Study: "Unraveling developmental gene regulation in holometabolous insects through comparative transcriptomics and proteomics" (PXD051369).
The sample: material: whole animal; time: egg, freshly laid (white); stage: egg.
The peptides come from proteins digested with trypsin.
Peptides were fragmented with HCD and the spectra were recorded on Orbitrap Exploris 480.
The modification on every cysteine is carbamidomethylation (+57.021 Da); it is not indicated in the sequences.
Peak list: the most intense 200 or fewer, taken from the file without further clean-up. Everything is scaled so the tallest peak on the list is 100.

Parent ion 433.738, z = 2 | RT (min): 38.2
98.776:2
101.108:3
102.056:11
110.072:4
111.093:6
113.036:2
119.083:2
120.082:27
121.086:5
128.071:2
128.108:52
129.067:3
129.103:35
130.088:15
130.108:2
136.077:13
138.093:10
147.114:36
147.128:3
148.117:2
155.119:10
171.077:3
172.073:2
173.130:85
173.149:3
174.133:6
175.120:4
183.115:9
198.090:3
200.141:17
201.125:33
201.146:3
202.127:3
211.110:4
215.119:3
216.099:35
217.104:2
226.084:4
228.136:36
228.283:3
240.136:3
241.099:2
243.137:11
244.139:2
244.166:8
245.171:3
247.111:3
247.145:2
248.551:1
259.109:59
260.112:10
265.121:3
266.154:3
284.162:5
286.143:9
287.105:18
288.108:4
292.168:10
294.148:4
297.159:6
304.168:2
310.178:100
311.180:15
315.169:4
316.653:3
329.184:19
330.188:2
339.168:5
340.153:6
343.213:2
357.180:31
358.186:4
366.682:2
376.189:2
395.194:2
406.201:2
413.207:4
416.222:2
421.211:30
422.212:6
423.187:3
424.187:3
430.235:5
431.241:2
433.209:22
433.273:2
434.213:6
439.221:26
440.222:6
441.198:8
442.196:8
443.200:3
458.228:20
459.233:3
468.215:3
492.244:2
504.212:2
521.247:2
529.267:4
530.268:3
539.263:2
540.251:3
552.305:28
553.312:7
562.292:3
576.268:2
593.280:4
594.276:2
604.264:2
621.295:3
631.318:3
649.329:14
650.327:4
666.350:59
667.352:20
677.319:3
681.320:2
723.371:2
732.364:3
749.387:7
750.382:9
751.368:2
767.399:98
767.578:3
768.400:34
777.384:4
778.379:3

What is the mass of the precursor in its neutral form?
865.461 Da, from (m/z − 1.00728) × 2.

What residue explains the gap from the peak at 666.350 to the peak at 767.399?
The spacing of 101.049 matches threonine (T), whose residue mass is 101.048.

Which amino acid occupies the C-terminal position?
Lysine, i.e. K.

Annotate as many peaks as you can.
* 147.114 = y1
* 310.178 = y2
* 439.221 = y3
* 552.305 = y4
* 666.350 = y5
* 767.399 = y6
* 201.125 = b2
* 315.169 = b3
* 129.103 = y1-H2O
* 130.088 = y1-NH3
* 292.168 = y2-H2O
* 421.211 = y3-H2O
* 649.329 = y5-NH3
* 749.387 = y6-H2O
* 183.115 = b2-H2O
* 297.159 = b3-H2O
* 173.130 = a2
* 198.090 = int TN-H2O
* 200.141 = int NL-CO
* 216.099 = int TN
* 228.136 = int NL
* 243.137 = int LE
* 329.184 = int TNL
* 339.168 = int NLE-H2O
* 357.180 = int NLE
* 406.201 = int LEY
* 458.228 = int TNLE
* 101.108 = K immonium
* 102.056 = E immonium
* 136.077 = Y immonium
* 148.117 = y1 13C
* 174.133 = a2 13C
* 201.146 = int NL-CO 13C
* 202.127 = b2 13C
* 217.104 = int TN 13C
* 244.139 = int LE 13C
* 311.180 = y2 13C
* 330.188 = int TNL 13C
* 358.186 = int NLE 13C
* 422.212 = y3-H2O 13C
* 440.222 = y3 13C
* 459.233 = int TNLE 13C
* 553.312 = y4 13C
* 650.327 = y5-NH3 13C
* 667.352 = y5 13C
* 768.400 = y6 13C

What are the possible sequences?
VTNLEYK (prob. 99%)

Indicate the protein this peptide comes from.
Apolipophorins (A0A8R2AHC4), residues 2046 to 2052; it is shared, with other genes numbering 2.

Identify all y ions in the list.
y1, y2, y3, y4, y5 and y6.